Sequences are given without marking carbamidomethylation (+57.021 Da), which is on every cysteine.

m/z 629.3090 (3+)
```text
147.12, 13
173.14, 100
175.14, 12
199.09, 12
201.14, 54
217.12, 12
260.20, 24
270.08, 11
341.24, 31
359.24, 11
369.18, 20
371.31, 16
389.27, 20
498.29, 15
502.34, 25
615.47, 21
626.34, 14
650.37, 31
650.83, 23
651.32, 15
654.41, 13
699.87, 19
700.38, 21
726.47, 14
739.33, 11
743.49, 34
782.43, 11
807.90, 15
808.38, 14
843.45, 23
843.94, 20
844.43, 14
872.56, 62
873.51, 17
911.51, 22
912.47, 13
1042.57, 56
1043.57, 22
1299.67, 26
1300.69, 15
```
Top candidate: SLASEVGSLMEQNHLDR (prob. 0.99)
Mods: none
Chemical formula: C77H128N24O29S
Theoretical neutral mass: 1884.9000 Da
Precursor error: +2.8 ppm
Bonds covered: 10 of 16
Protein's organism: Nitrosopumilus maritimus
Measured neutral mass: 1884.905 Da
Order taken from the database: S1-L2, G7-L9, N13-D16
Peak identities: 173.14 = a2, 175.14 = y1, 201.14 = b2, 341.24 = b4-H2O, 359.24 = b4, 626.34 = b7-H2O, 650.37 = y11^2, 654.41 = y5, 699.87 = y12^2, 782.43 = y6, 807.90 = y14^2, 843.45 = y15^2, 911.51 = y7, 912.47 = y7+i, 1042.57 = y8, 1043.57 = y8+i, 1299.67 = y11, 1300.69 = y11+i

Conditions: The sample originates from Nitrosopumilus maritimus SCM1. Experimental condition: strain: SCM1; material: whole cells; medium: trace metal clean medium with 1 mM ammonia. For digestion, trypsin was used. Analysis was carried out on Orbitrap Fusion. MS2 resolution: low (0.5 m/z tolerance).